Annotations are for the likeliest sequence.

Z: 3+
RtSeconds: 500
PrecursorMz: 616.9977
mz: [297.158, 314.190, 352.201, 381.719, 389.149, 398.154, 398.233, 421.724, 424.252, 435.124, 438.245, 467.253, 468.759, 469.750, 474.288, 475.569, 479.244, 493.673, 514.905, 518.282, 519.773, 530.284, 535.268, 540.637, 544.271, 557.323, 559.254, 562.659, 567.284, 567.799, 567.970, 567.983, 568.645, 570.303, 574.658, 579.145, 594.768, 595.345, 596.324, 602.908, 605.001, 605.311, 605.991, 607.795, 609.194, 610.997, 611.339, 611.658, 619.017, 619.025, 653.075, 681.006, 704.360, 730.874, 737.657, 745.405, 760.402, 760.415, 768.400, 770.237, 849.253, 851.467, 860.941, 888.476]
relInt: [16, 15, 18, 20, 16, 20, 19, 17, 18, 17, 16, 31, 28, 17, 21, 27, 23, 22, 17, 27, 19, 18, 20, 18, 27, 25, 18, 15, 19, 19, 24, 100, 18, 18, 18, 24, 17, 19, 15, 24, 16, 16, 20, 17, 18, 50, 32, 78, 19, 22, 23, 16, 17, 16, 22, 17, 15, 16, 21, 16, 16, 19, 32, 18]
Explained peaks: b3-NH3 297.158; y4 518.282; precursor-H2O+++ 610.997; y13++ 704.360; b14++ 730.874; y6 760.415; y14++ 768.400; b16++ 851.467; y16++ 860.941; y8 888.476
Top candidate: KGQKVGEFSGANKEKLE
Estimated confidence: 0.99
Runners-up: -
Elemental formula: C80H133N23O27; Theoretical neutral mass: 1847.9741 Da; Precursor error: -1.5 ppm; Share of listed intensity explained: 16%; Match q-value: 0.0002; From protein: Thioredoxin (Txn, P10639); Location: 82-98; Measured neutral mass: 1847.971 Da

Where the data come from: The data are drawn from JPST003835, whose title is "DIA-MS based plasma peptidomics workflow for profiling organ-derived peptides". organism=Mus musculus. Recorded for this sample: material: liver; extract: endogenous peptide extract. Digestion protocol: none (no protease). Acquisition instrument: timsTOF HT.